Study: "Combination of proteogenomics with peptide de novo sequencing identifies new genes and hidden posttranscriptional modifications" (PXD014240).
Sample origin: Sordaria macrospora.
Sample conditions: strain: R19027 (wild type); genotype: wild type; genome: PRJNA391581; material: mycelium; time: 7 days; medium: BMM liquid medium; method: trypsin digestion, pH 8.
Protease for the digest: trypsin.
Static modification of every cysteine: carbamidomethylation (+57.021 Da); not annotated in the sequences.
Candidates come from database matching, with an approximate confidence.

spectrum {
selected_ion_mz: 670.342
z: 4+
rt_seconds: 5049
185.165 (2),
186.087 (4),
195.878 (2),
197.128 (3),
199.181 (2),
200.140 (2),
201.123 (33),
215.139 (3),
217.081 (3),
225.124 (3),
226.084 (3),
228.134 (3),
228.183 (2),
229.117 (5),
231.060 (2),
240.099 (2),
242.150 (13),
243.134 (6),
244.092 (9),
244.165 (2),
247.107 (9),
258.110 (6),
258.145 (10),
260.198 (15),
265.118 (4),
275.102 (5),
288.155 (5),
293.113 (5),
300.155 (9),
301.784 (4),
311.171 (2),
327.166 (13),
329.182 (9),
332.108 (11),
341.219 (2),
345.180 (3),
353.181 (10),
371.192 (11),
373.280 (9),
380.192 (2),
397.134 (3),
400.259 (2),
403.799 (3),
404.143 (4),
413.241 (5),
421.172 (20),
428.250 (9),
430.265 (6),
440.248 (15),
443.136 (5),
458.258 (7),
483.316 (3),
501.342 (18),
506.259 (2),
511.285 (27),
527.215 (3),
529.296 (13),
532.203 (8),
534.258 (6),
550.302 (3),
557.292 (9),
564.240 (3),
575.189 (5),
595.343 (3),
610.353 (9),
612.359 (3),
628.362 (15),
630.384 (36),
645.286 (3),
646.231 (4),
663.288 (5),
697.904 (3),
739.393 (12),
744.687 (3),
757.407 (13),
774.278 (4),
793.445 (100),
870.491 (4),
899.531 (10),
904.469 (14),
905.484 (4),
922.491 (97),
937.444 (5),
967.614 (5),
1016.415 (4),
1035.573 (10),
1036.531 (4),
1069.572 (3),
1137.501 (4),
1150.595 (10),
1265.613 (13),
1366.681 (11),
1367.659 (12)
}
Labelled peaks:
| m/z | ion |
|---|---|
| 260.198 | y2 |
| 373.280 | y3 |
| 501.342 | y4 |
| 630.384 | y5 |
| 793.445 | y6 |
| 922.491 | y7 |
| 1035.573 | y8 |
| 1150.595 | y9 |
| 1265.613 | y10 |
| 1366.681 | y11 |
| 201.123 | b2 |
| 288.155 | b3 |
| 345.180 | b4 |
| 458.258 | b5 |
| 529.296 | b6 |
| 628.362 | b7 |
| 757.407 | b8 |
| 870.491 | b9 |
| 1069.572 | b11 |
| 904.469 | y7-H2O |
| 327.166 | b4-H2O |
| 440.248 | b5-H2O |
| 511.285 | b6-H2O |
| 610.353 | b7-H2O |
| 739.393 | b8-H2O |
| 430.265 | a5 |
| 186.087 | int. AN |
| 215.139 | int. EL-CO |
| 217.081 | int. TD |
| 225.124 | int. EL-H2O |
| 226.084 | int. NE-H2O |
| 229.117 | int. VE |
| 231.060 | int. DD |
| 240.099 | int. EQ-H2O |
| 242.150 | int. LQ |
| 243.134 | int. EL |
| 244.092 | int. NE |
| 258.110 | int. EQ |
| 258.145 | int. LSG |
| 265.118 | int. EY-CO |
| 275.102 | int. EY-H2O |
| 293.113 | int. EY |
| 300.155 | int. AVE |
| 329.182 | int. SGIA |
| 332.108 | int. TDD |
| 341.219 | int. GIAV |
| 353.181 | int. ELQ-H2O |
| 371.192 | int. ELQ |
| 413.241 | int. IAVE |
| 421.172 | int. YEQ |
| 534.258 | int. YEQI |
Proposed peptide: SLSGIAVELQANETDDIEYEQIIK (0.99)
Monoisotopic mass: 2677.3334 Da | Share of listed intensity explained: 80% | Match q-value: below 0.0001 | Protein match: Cofilin (SMACR_12757, A0A8S9A0L3) | Species: Sordaria macrospora | Observed mass: 2677.339 Da